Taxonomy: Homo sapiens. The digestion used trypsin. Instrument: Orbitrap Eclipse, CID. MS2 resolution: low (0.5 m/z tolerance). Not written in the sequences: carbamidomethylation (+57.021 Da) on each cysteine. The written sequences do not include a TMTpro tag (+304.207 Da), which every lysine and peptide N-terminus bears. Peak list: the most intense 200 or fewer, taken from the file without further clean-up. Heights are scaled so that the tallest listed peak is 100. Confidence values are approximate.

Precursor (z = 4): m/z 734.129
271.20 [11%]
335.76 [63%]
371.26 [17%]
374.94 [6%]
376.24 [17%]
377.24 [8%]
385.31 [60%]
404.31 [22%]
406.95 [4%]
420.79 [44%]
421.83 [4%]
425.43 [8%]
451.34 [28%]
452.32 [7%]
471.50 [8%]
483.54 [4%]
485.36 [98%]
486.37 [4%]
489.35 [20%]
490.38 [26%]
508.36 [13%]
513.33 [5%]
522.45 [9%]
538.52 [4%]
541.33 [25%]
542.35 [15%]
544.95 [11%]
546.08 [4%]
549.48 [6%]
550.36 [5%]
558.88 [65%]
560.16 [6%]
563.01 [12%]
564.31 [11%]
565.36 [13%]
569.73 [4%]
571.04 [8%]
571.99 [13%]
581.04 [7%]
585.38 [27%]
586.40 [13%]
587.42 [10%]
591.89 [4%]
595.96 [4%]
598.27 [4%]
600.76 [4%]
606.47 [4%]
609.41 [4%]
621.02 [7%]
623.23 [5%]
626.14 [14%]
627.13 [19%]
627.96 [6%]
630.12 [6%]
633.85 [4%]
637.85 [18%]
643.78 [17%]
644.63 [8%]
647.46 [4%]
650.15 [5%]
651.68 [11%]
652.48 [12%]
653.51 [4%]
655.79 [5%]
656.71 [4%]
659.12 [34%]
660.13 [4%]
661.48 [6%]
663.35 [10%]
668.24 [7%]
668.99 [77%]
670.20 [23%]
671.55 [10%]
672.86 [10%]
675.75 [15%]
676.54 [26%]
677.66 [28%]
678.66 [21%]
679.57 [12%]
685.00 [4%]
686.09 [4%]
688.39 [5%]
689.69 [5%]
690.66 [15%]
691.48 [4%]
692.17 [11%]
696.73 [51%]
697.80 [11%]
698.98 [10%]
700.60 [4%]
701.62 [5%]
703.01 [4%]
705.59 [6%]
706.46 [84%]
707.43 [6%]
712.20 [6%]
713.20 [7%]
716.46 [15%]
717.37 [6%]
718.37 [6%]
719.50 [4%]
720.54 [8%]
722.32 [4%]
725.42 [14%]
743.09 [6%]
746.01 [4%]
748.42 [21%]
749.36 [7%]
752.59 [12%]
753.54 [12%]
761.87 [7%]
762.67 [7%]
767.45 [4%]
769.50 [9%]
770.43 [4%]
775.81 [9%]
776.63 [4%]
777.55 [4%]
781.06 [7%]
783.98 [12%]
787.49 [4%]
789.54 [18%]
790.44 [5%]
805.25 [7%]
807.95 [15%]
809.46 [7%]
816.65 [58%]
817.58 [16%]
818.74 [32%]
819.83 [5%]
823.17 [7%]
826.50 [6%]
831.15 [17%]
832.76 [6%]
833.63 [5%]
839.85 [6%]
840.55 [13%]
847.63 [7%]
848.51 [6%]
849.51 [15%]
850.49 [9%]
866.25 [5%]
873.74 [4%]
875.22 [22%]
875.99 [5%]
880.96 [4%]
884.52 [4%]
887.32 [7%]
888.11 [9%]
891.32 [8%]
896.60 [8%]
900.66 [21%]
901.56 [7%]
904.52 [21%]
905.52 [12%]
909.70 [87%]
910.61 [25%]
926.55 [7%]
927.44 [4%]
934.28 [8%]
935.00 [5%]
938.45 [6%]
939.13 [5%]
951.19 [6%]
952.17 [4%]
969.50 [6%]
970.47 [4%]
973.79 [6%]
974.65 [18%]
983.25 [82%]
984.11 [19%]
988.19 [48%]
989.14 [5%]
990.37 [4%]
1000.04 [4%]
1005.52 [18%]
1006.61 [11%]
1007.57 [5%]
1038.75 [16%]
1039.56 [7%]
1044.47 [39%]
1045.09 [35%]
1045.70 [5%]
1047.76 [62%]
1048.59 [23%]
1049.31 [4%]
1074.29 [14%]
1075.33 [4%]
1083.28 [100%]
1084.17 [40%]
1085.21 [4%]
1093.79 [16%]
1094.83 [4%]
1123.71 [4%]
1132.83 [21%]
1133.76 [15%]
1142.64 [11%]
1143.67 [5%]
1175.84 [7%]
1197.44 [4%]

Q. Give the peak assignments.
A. 585.38: y5 | 748.42: y6 +Y | 904.52: y8 +GV | 1005.52: y9 +T | 1142.64: y10 +H | 816.65: y14++ | 909.70: y15++ +W | 983.25: y16++ +F | 1047.76: y17++ +E | 1083.28: y18++ +A | 1132.83: y19++ +V | 404.31: b1 +V | 541.33: b2 +H | 271.20: b2++ | 335.76: b3++ +E | 769.50: b4 +V | 385.31: b4++ | 840.55: b5 +A | 420.79: b5++ | 969.50: b6 +E | 485.36: b6++ | 558.88: b7++ +F | 789.54: b10++ +WCD | 896.60: b12++ +TI | 1044.47: b15++ +HTG | 696.73: b15+++ | 1093.79: b16++ +V | 586.40: y5 M+1 | 749.36: y6 M+1 | 770.43: b4 M+1 | 905.52: y8 M+1 | 970.47: b6 M+1 | 1006.61: y9 M+1 | 1143.67: y10 M+1

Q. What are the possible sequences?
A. {"VHEVAEFWCDTIHTGVYPILSR": 0.99}